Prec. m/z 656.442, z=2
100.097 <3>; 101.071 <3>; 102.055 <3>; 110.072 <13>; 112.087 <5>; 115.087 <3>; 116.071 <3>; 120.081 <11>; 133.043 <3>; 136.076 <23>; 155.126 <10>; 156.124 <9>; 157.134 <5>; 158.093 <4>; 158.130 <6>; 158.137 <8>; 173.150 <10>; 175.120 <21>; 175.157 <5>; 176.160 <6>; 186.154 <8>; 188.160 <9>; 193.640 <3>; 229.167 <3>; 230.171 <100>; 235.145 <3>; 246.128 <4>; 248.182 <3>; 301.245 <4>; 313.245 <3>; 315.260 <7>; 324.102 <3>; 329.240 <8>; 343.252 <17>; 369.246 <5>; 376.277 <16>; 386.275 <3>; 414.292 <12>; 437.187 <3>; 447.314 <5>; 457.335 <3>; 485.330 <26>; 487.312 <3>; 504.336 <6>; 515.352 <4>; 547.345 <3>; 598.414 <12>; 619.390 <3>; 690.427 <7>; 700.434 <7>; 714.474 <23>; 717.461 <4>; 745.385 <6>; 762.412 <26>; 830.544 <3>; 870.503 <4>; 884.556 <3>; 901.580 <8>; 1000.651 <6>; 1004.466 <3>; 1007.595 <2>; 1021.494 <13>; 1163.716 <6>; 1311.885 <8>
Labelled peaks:
* 376.277 = y1
* 504.336 = y2
* 714.474 = y4
* 343.252 = b1
* 414.292 = b2
* 485.330 = b3
* 598.414 = b4
* 487.312 = y2-NH3
* 315.260 = a1
* 457.335 = a3
* 1311.885 = precursor
* 101.071 = imm(Q)
* 230.171 = intact tag
Best hit: (+229.16)-LAAIPLQK(+229.16), confident
Modified residues: a TMT 6/10/11-plex tag on the N-terminus and a TMT 6/10/11-plex tag on K8
Molecular formula: C56[13C]8H112N12[15N]2O14
Monoisotopic mass: 1310.8692 Da
Intensity explained: 42%
Source protein: Grainyhead-like protein 2 homolog (GRHL2, Q6ISB3)
Location: 454-461

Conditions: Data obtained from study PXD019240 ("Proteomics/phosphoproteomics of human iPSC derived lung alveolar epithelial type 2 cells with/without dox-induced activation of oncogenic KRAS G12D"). The analysed material came from Homo sapiens. Conditions of this sample: strain: iPSC line with NKX2-1 GFP and SFTPC tdTomato reporters; material: iPSC-derived alveolar epithelial type 2 cells; genotype: doxycycline-inducible KRAS G12D in AAVS1; extract: whole proteome; tmt mix: doxycycline vs vehicle. enzyme=trypsin. Note that the instrument was Q Exactive HF-X. Peaks come from MaxQuant's processed lists, in which most multiply charged fragments are given as 1+.